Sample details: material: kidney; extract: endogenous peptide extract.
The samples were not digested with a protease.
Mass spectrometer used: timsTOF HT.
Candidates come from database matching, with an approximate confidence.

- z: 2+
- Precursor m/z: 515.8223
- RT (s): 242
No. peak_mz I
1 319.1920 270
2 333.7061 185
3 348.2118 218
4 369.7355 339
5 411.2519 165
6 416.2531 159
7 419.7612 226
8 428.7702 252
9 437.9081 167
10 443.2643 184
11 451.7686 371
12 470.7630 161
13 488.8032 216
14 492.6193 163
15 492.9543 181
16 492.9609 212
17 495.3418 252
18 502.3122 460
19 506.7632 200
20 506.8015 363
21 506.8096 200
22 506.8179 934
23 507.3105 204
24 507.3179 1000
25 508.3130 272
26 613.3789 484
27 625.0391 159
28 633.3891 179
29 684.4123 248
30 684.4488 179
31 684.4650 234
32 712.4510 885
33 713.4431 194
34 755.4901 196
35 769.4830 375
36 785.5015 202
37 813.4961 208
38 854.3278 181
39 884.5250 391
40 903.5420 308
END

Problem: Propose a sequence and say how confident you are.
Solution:
#1 RLQSKVTAK - 98%

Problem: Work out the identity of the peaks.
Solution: 507.32 precursor-18^2 isotope, 506.82 precursor-18^2, 712.45 b6, 613.38 b5, 884.53 b8, 319.19 y3, 428.77 y8-18^2, 348.21 b6-17^2, 813.50 b7, 507.31 precursor-17^2, 785.50 a7, 633.39 y6, 684.45 a6